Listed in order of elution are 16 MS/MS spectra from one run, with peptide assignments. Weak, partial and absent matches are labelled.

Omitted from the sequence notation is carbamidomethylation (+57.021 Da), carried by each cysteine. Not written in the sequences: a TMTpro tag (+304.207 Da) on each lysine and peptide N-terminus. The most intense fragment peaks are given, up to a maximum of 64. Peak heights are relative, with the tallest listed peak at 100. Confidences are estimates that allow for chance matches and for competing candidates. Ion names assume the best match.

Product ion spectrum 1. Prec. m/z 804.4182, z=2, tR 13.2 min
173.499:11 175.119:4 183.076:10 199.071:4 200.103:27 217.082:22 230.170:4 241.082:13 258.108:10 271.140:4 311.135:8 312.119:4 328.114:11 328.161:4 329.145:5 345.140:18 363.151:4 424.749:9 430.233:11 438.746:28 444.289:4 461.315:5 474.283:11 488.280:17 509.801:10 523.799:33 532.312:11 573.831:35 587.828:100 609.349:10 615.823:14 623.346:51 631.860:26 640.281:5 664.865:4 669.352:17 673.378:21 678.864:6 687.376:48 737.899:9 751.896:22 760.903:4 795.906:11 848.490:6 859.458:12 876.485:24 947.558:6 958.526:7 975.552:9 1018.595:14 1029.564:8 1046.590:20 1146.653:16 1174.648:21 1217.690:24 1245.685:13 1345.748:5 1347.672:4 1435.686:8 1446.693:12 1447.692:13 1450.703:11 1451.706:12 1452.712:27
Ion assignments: 363.151 (y3+), 461.315 (b1+), 876.485 (b5+), 975.552 (b6+), 488.280 (b6++), 1046.590 (b7+), 523.799 (b7++), 1174.648 (b8+), 587.828 (b8++), 1245.685 (b9+), 623.346 (b9++), 687.376 (b10++), 751.896 (b11++), 217.082 (y2-H2O+), 345.140 (y3-H2O+), 859.458 (b5-NH3+), 958.526 (b6-NH3+), 1029.564 (b7-NH3+), 678.864 (b10-NH3++), 848.490 (a5+), 947.558 (a6+), 1018.595 (a7+), 1146.653 (a8+), 1217.690 (a9+), 795.906 (precursor-NH3++), 200.103 (internal AQ), 258.108 (internal QE), 271.140 (internal AQA), 311.135 (internal AQE-H2O), 328.161 (internal QAQ), 329.145 (internal AQE)
Ranking:
- RTGQEVAQAQES, probability 99%

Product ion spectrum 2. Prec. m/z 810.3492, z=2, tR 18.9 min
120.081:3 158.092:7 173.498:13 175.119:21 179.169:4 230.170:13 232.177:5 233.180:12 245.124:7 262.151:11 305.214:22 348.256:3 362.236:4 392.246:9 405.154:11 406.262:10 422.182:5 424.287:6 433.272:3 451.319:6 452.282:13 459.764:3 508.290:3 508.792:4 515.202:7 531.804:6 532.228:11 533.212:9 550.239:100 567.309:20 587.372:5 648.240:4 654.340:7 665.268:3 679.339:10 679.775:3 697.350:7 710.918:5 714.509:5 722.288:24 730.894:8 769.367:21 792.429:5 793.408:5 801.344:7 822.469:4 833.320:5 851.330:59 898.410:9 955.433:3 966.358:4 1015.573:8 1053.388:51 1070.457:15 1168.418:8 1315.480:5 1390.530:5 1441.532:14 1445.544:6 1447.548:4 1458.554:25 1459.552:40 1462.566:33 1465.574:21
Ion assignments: 175.119 (y1+), 262.151 (y2+), 422.182 (y3+), 550.239 (y4+), 665.268 (y5+), 722.288 (y6+), 851.330 (y7+), 966.358 (y8+), 1053.388 (y9+), 1168.418 (y10+), 452.282 (b1+), 567.309 (b2+), 654.340 (b3+), 769.367 (b4+), 898.410 (b5+), 955.433 (b6+), 1070.457 (b7+), 158.092 (y1-NH3+), 245.124 (y2-NH3+), 405.154 (y3-NH3+), 532.228 (y4-H2O+), 533.212 (y4-NH3+), 648.240 (y5-NH3+), 833.320 (y7-H2O+), 424.287 (a1+), 801.344 (precursor-H2O++), 120.081 (F immonium), 305.214 (cleaved tag)
Ranking:
- FDSDEGDQCSR, probability 99%

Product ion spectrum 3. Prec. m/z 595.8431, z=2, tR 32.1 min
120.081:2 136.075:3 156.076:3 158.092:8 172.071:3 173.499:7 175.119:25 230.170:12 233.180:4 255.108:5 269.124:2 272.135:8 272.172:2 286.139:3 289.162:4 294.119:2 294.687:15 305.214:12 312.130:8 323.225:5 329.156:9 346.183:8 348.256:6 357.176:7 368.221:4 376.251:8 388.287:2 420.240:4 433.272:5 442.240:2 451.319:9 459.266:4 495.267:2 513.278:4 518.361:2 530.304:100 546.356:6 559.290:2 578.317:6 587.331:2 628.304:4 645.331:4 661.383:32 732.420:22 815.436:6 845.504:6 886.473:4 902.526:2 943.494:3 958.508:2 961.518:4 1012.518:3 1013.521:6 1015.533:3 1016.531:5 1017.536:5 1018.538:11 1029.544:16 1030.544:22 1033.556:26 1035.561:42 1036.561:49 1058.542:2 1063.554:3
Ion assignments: 175.119 (y1+), 289.162 (y2+), 346.183 (y3+), 459.266 (y4+), 530.304 (y5+), 645.331 (y6+), 815.436 (y8+), 376.251 (b1+), 433.272 (b2+), 546.356 (b3+), 661.383 (b4+), 732.420 (b5+), 845.504 (b6+), 902.526 (b7+), 158.092 (y1-NH3+), 272.135 (y2-NH3+), 329.156 (y3-NH3+), 442.240 (y4-NH3+), 513.278 (y5-NH3+), 628.304 (y6-NH3+), 348.256 (a1+), 518.361 (a3+), 587.331 (precursor-NH3++), 172.071 (internal GN), 286.139 (internal GLD), 357.176 (internal GLDA), 305.214 (cleaved tag)
Ranking:
- AGLDAIGNR, probability 99%

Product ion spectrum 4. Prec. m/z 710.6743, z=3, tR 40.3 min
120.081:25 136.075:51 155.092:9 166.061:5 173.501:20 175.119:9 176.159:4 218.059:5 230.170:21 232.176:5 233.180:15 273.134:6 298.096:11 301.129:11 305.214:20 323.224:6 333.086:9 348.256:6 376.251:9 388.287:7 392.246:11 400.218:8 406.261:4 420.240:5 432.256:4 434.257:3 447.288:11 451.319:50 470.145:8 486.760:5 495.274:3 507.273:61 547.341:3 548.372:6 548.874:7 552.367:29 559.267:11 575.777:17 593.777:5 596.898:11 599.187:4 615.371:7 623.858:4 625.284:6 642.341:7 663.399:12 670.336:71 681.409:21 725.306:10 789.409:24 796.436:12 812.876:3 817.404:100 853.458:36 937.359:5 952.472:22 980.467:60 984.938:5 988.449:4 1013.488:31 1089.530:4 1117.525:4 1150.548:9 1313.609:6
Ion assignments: 451.319 (y1+), 552.367 (y2+), 681.409 (y3+), 796.436 (y4+), 853.458 (y5+), 1013.488 (y6+), 1150.548 (y7+), 575.777 (y7++), 1313.609 (y8+), 392.246 (b1+), 507.273 (b2+), 670.336 (b3+), 817.404 (b4+), 980.467 (b5+), 1117.525 (b6+), 559.267 (b6++), 725.306 (b9++), 663.399 (y3-H2O+), 642.341 (a3+), 789.409 (a4+), 952.472 (a5+), 1089.530 (a6+), 218.059 (internal CG), 273.134 (internal YH-CO), 298.096 (internal HC), 301.129 (internal YH), 333.086 (internal CGD), 470.145 (internal HCGD), 120.081 (F immonium), 136.075 (Y immonium), 305.214 (cleaved tag)
Ranking:
- SDYFYHCGDETK, probability 99%

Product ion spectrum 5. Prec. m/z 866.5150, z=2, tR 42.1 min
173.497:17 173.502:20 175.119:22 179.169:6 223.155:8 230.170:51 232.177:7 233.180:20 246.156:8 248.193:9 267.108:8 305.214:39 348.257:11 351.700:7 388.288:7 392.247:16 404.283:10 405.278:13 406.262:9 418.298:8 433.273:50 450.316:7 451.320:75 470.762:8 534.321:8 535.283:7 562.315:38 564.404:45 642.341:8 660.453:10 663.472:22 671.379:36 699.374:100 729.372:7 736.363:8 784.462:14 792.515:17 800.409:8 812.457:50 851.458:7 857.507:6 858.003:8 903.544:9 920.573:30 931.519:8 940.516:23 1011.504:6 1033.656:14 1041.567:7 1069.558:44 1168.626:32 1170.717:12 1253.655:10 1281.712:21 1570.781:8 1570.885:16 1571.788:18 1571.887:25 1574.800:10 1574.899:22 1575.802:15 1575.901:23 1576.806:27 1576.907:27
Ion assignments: 451.320 (y1+), 564.404 (y2+), 663.472 (y3+), 792.515 (y4+), 920.573 (y5+), 1033.656 (y6+), 1170.717 (y7+), 433.273 (b1+), 562.315 (b2+), 699.374 (b3+), 812.457 (b4+), 940.516 (b5+), 470.762 (b5++), 1069.558 (b6+), 535.283 (b6++), 1168.626 (b7+), 1281.712 (b8+), 903.544 (y5-NH3+), 405.278 (a1+), 534.321 (a2+), 671.379 (a3+), 784.462 (a4+), 1041.567 (a6+), 857.507 (precursor-H2O++), 858.003 (precursor-NH3++), 267.108 (internal EH), 305.214 (cleaved tag)
Ranking:
- QEHIQEVLK, probability 99%

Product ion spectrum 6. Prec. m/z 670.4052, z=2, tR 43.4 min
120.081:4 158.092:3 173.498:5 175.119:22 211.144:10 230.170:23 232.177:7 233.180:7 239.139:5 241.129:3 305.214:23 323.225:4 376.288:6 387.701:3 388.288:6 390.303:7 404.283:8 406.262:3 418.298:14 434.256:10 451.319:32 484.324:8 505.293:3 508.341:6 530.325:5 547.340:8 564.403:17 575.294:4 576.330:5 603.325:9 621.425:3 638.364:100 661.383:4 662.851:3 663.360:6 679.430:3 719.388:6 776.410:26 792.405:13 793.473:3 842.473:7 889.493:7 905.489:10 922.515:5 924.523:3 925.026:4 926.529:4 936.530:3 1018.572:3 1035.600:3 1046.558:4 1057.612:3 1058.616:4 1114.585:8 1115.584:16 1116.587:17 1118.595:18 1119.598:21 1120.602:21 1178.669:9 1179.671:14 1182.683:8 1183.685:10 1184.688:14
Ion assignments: 451.319 (y1+), 564.403 (y2+), 679.430 (y3+), 793.473 (y5+), 922.515 (y6+), 418.298 (b1+), 547.340 (b2+), 661.383 (b4+), 776.410 (b5+), 889.493 (b6+), 905.489 (y6-NH3+), 390.303 (a1+), 305.214 (cleaved tag)
Ranking:
- LEGGDLK, probability 45%
- LEGGLDK, probability 30%
- none of these, probability 25%

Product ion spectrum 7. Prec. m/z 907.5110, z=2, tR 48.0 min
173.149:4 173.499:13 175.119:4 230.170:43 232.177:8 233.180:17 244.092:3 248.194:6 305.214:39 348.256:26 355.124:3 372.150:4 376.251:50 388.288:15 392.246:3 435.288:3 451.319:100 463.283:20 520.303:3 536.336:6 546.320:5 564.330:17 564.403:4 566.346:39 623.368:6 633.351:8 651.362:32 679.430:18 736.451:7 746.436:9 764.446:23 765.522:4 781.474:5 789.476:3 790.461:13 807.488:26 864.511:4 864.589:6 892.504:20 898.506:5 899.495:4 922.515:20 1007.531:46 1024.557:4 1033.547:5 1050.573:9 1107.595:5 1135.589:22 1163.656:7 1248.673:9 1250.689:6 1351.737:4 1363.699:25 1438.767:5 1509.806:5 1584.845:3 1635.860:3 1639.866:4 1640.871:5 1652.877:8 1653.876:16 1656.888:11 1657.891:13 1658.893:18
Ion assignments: 451.319 (y1+), 566.346 (y2+), 679.430 (y3+), 807.488 (y4+), 922.515 (y5+), 1050.573 (y6+), 1163.656 (y7+), 1250.689 (y8+), 1351.737 (y9+), 1438.767 (y10+), 376.251 (b1+), 463.283 (b2+), 564.330 (b3+), 651.362 (b4+), 764.446 (b5+), 892.504 (b6+), 1007.531 (b7+), 1135.589 (b8+), 1248.673 (b9+), 1363.699 (b10+), 789.476 (y4-H2O+), 790.461 (y4-NH3+), 1033.547 (y6-NH3+), 546.320 (b3-H2O+), 633.351 (b4-H2O+), 746.436 (b5-H2O+), 348.256 (a1+), 435.288 (a2+), 536.336 (a3+), 623.368 (a4+), 736.451 (a5+), 864.511 (a6+), 1107.595 (a8+), 898.506 (precursor-H2O++), 244.092 (internal QD), 372.150 (internal QDQ), 305.214 (cleaved tag)
Ranking:
- ASTSLQDQLDK, probability 99%

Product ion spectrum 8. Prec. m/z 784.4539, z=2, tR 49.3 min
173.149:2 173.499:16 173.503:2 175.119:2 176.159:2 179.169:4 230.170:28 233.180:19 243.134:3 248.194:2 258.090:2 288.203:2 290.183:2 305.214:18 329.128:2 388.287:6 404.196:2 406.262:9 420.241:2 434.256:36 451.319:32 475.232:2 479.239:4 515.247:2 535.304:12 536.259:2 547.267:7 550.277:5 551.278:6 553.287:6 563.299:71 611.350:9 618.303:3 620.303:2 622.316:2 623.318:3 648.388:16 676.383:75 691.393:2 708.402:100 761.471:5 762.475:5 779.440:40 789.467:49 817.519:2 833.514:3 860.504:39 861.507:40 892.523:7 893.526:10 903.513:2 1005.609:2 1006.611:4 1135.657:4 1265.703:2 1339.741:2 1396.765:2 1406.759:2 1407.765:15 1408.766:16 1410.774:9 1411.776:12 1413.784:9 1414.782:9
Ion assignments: 451.319 (y1+), 611.350 (y2+), 708.402 (y3+), 779.440 (y4+), 892.523 (y5+), 1005.609 (y6+), 434.256 (b1+), 563.299 (b2+), 676.383 (b3+), 789.467 (b4+), 860.504 (b5+), 406.262 (a1+), 535.304 (a2+), 648.388 (a3+), 761.471 (a4+), 243.134 (internal EI), 258.090 (internal PC), 329.128 (internal APC), 305.214 (cleaved tag), 861.507 (b5+ 13C)
Ranking:
- EEIIAPCK, probability 99%

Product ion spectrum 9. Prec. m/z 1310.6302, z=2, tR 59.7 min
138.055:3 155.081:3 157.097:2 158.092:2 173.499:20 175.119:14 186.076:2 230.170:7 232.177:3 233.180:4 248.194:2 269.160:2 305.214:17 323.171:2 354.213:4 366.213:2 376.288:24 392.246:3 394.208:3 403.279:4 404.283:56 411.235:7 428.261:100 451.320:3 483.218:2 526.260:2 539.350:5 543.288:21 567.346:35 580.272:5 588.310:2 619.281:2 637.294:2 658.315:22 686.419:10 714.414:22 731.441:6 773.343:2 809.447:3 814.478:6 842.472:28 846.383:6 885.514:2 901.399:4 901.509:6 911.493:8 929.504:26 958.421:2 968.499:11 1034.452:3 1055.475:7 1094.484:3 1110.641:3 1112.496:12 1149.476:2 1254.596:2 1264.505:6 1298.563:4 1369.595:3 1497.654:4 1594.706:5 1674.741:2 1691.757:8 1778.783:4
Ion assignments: 175.119 (y1+), 428.261 (y4+), 543.288 (y5+), 658.315 (y6+), 773.343 (y7+), 901.399 (y9+), 958.421 (y10+), 1055.475 (y11+), 1112.496 (y12+), 1298.563 (y14+), 1369.595 (y15+), 1497.654 (y17+), 1594.706 (y18+), 1691.757 (y19+), 846.383 (y19++), 1778.783 (y20+), 404.283 (b1+), 567.346 (b2+), 714.414 (b3+), 842.472 (b4+), 929.504 (b5+), 158.092 (y1-NH3+), 354.213 (y3-NH3+), 411.235 (y4-NH3+), 526.260 (y5-NH3+), 1094.484 (y12-H2O+), 1674.741 (y19-NH3+), 911.493 (b5-H2O+), 376.288 (a1+), 539.350 (a2+), 686.419 (a3+), 814.478 (a4+), 901.509 (a5+), 155.081 (internal PG), 323.171 (internal PPGA), 394.208 (internal PPGAA), 483.218 (internal PGAAGE), 305.214 (cleaved tag)
Ranking:
- VYFQSPPGAAGEGPGGADDDGPVR, probability 99%

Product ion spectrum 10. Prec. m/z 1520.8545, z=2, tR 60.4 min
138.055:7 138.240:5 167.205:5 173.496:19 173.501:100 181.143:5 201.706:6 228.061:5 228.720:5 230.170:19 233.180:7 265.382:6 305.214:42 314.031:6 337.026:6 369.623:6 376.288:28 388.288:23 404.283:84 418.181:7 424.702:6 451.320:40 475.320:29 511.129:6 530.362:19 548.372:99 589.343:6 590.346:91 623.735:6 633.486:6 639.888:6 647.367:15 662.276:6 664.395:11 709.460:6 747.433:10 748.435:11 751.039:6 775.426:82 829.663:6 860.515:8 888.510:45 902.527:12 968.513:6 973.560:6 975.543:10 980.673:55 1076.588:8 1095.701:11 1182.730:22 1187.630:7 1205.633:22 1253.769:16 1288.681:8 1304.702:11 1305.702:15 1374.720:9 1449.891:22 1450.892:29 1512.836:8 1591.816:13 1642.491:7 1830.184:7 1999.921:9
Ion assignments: 451.320 (y1+), 548.372 (y2+), 980.673 (y3+), 1095.701 (y4+), 1182.730 (y5+), 1253.769 (y6+), 1449.891 (y8+), 404.283 (b1+), 475.320 (b2+), 590.346 (b3+), 647.367 (b4+), 775.426 (b5+), 888.510 (b6+), 975.543 (b7+), 1076.588 (b8+), 1205.633 (b9+), 1304.702 (b10+), 1591.816 (b13+), 530.362 (y2-H2O+), 1187.630 (b9-H2O+), 376.288 (a1+), 747.433 (a5+), 860.515 (a6+), 902.527 (internal PVASDK), 305.214 (cleaved tag), 1305.702 (b10+ 13C), 1450.892 (y8+ 13C)
Ranking:
- VADGQISTEVSEAPVASDKPK, probability 99%

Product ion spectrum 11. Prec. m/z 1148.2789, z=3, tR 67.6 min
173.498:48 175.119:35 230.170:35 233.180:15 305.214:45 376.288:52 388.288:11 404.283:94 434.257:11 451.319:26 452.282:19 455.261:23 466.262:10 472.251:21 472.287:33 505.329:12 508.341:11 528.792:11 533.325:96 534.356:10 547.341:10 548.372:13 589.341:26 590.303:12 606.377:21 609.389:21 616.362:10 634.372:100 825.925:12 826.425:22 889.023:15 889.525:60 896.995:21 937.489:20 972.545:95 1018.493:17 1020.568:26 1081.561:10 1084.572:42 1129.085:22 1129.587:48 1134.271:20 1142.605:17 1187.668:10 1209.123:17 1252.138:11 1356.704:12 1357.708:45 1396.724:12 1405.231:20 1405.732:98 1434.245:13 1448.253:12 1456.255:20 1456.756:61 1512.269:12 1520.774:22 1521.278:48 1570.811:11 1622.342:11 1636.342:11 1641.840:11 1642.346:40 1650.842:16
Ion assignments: 175.119 (y1+), 472.287 (y4+), 972.545 (y9+), 1650.842 (y17+), 825.925 (y17++), 1129.085 (y22++), 1356.704 (y27++), 1405.231 (y28++), 404.283 (b1+), 533.325 (b2+), 634.372 (b3+), 896.995 (b14++), 455.261 (y4-NH3+), 434.257 (y8-H2O++), 1396.724 (y28-NH3++), 616.362 (b3-H2O+), 376.288 (a1+), 505.329 (a2+), 606.377 (a3+), 1142.605 (precursor-NH3+++), 466.262 (internal PPLSA), 305.214 (cleaved tag), 826.425 (y17++ 13C), 1129.587 (y22++ 13C)
Ranking:
- VETPPLSASPPQQRPPGPGTGDSAQTLPSLR, probability 90%

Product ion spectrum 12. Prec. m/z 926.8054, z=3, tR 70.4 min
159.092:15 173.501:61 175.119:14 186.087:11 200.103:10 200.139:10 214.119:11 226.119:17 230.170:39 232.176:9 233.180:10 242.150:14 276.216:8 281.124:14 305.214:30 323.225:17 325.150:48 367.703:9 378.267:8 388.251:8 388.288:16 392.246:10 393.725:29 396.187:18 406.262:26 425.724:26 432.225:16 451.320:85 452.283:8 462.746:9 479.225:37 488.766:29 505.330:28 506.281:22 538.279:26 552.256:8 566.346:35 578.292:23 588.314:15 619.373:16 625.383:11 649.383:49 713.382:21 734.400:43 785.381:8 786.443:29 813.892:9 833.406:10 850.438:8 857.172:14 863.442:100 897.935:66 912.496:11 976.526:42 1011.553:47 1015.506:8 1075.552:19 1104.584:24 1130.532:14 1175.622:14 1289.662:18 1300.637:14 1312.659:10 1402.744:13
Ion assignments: 451.320 (y1+), 566.346 (y2+), 713.382 (y3+), 850.438 (y4+), 425.724 (y4++), 1075.552 (y6+), 538.279 (y6++), 406.262 (b1+), 505.330 (b2+), 619.373 (b3+), 734.400 (b4+), 863.442 (b5+), 976.526 (b6+), 1104.584 (b7+), 1175.622 (b8+), 1289.662 (b9+), 1402.744 (b10+), 649.383 (y3-CH4SO+), 786.443 (y4-CH4SO+), 393.725 (y4-CH4SO++), 1011.553 (y6-CH4SO+), 506.281 (y6-CH4SO++), 1312.659 (y8-CH4SO+), 378.267 (a1+), 159.092 (W immonium), 305.214 (cleaved tag)
Ranking:
- TVNDELQANIWDPQHM[Oxidation]DK, probability 99%

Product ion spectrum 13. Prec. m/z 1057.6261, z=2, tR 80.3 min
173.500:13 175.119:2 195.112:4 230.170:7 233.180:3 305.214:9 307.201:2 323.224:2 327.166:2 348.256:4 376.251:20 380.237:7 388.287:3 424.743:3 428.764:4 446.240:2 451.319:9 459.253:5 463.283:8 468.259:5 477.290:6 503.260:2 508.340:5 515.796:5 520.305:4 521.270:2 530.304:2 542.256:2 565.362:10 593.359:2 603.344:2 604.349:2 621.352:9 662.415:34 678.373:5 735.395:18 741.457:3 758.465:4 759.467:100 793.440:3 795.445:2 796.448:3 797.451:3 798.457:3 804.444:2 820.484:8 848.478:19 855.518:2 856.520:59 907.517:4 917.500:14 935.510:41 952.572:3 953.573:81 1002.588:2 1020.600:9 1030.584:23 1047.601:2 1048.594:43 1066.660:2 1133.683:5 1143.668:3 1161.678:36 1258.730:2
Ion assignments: 451.319 (y1+), 508.340 (y2+), 565.362 (y3+), 662.415 (y4+), 759.467 (y5+), 856.520 (y6+), 953.573 (y7+), 1066.660 (y8+), 376.251 (b1+), 463.283 (b2+), 520.305 (b3+), 621.352 (b4+), 678.373 (b5+), 735.395 (b6+), 848.478 (b7+), 935.510 (b8+), 1048.594 (b9+), 1161.678 (b10+), 1258.730 (b11+), 603.344 (b4-H2O+), 917.500 (b8-H2O+), 1030.584 (b9-H2O+), 1143.668 (b10-H2O+), 348.256 (a1+), 593.359 (a4+), 820.484 (a7+), 907.517 (a8+), 1020.600 (a9+), 1133.683 (a10+), 195.112 (internal PP), 446.240 (internal PPPPG), 503.260 (internal PPPPGG), 305.214 (cleaved tag)
Ranking:
- ASGTGGLSLLPPPPGGK, probability 99%

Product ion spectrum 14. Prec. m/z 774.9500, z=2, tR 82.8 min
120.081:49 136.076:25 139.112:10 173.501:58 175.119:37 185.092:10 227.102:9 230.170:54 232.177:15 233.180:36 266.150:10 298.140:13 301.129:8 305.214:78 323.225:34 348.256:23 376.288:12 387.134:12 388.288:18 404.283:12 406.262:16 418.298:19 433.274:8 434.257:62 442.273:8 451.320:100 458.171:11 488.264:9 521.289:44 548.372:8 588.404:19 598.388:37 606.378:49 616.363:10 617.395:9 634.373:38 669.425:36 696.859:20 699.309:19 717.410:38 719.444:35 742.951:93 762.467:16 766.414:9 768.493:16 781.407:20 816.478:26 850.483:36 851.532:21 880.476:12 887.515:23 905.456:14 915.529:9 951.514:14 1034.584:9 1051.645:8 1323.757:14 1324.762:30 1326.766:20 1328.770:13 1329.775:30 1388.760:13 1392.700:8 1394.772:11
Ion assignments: 451.320 (y1+), 598.388 (y2+), 669.425 (y3+), 768.493 (y4+), 915.529 (y5+), 434.257 (b1+), 521.289 (b2+), 634.373 (b3+), 781.407 (b4+), 880.476 (b5+), 951.514 (b6+), 851.532 (y5-CH4SO+), 1051.645 (y7-CH4SO+), 616.363 (b3-H2O+), 717.410 (b4-CH4SO+), 816.478 (b5-CH4SO+), 887.515 (b6-CH4SO+), 1034.584 (b7-CH4SO+), 406.262 (a1+), 606.378 (a3+), 742.951 (precursor-CH4SO++), 120.081 (F immonium), 305.214 (cleaved tag)
Ranking:
- ESIM[Oxidation]VAFK, probability 99%

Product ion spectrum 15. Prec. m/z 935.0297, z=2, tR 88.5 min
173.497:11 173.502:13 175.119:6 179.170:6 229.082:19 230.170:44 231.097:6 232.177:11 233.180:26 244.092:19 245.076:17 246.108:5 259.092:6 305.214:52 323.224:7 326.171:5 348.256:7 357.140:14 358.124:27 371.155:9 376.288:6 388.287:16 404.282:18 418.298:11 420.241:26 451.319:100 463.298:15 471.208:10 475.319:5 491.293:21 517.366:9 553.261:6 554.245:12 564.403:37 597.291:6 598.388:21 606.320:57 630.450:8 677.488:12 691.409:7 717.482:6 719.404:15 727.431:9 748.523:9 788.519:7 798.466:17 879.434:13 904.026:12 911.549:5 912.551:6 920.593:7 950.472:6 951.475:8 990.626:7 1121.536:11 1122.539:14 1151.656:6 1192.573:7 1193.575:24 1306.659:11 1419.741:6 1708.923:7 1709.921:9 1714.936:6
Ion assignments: 451.319 (y1+), 564.403 (y2+), 677.488 (y3+), 748.523 (y4+), 990.626 (y7+), 491.293 (b1+), 606.320 (b2+), 719.404 (b3+), 879.434 (b4+), 950.472 (b5+), 1121.536 (b7+), 1192.573 (b8+), 463.298 (a1+), 691.409 (a3+), 305.214 (cleaved tag), 1122.539 (b7+ 13C)
Ranking:
- WDICAGNAILK, probability 99%

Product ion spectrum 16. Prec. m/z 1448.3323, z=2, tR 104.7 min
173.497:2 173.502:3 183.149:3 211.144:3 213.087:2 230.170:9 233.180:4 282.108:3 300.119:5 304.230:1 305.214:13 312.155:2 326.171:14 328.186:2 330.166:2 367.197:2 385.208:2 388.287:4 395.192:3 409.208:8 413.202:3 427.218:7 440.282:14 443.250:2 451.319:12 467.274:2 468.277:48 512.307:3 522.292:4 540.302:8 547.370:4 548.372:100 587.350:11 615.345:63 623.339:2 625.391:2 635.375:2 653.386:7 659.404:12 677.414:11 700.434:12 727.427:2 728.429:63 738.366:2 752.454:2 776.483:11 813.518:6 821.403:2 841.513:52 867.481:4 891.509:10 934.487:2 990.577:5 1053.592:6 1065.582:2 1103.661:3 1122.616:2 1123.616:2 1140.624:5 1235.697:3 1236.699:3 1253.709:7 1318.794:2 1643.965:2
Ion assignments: 451.319 (y1+), 548.372 (y2+), 677.414 (y3+), 776.483 (y4+), 891.509 (y5+), 990.577 (y6+), 1103.661 (y7+), 468.277 (b1+), 615.345 (b2+), 728.429 (b3+), 841.513 (b4+), 1053.592 (b6+), 1140.624 (b7+), 1253.709 (b8+), 659.404 (y3-H2O+), 1122.616 (b7-H2O+), 1235.697 (b8-H2O+), 440.282 (a1+), 587.350 (a2+), 700.434 (a3+), 813.518 (a4+), 183.149 (internal LP-CO), 211.144 (internal LP), 213.087 (internal PD), 282.108 (internal PDS-H2O), 300.119 (internal PDS), 312.155 (internal LDT-H2O), 326.171 (internal LPD), 328.186 (internal LVD), 330.166 (internal LDT), 413.202 (internal LPDS), 427.218 (internal PLDT), 443.250 (internal LDTL), 540.302 (internal PLDTL), 623.339 (internal PDSLPL), 653.386 (internal PLDTLL), 305.214 (cleaved tag), 1123.616 (b7-H2O+ 13C), 1236.699 (b8-H2O+ 13C)
Ranking:
- YFILPDSLPLDTLLVDVEPK, probability 99%

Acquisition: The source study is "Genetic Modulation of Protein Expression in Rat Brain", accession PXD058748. The origin of the sample is Rattus norvegicus. The sample: material: whole brain. Protease for the digest: trypsin. The instrument in this experiment was Orbitrap Fusion; ions were fragmented by HCD.